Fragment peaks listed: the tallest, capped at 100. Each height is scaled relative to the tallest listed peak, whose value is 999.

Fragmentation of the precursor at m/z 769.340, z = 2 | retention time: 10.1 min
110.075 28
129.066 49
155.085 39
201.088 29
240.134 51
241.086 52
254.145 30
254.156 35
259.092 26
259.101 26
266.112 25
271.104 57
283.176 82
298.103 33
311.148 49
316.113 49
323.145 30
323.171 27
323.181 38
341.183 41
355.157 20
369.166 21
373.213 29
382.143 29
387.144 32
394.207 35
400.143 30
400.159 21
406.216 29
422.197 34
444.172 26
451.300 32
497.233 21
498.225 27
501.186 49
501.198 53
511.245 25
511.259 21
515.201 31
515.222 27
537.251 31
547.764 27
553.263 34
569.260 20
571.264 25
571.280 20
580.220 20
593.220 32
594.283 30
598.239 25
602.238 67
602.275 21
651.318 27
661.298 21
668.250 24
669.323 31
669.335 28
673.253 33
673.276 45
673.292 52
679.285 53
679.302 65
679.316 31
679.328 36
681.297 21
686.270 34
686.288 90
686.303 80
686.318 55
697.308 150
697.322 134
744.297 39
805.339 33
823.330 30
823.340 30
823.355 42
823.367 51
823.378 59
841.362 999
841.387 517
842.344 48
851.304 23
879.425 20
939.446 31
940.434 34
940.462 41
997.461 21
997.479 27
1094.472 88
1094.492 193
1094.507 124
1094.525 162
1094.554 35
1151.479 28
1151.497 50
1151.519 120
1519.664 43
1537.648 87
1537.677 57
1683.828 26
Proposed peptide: GAEEGPGVPAATTEDH
Chance of being right: 0.99
Lower-ranked matches: none
Mods: none | Chemical formula: C63H96N18O27 | Matched intensity: 41% | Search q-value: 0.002 | Measured neutral mass: 1536.665 Da
Peak labels: b2 (129.066), internal PAA (240.134), internal PGV (254.145), y2 (271.104), internal EEG-18 (298.103), internal EEG (316.113), internal PAAT (341.183), y3-18 (382.143), b4 (387.144), y3 (400.143), b5 (444.172), y4 (501.198), y11^2 (547.764), internal PAATTE (571.264), b7-18 (580.220), b7 (598.239), y5 (602.238), a8 (669.323), y6 (673.276), b8-18 (679.302), b8 (697.322), y7 (744.297), y8-18 (823.355), y8 (841.362), y9 (940.434), y10 (997.461), y11 (1094.507), y12 (1151.519), precursor (1537.677)

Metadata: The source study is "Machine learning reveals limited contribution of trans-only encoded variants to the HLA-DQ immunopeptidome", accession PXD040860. Species sampled: Homo sapiens. The sample: run type: fraction series; strain: IHW09090; material: HLA-homozygous B lymphoblastoid cells; medium: RPMI with 15% fetal bovine serum and sodium pyruvate; extract: HLA-DQ-bound peptides (SPVL3 antibody affinity eluate); fraction: RP-HPLC fraction 15. Measurement was carried out with no protease digestion. The experiment used TripleTOF 5600 as its mass spectrometer.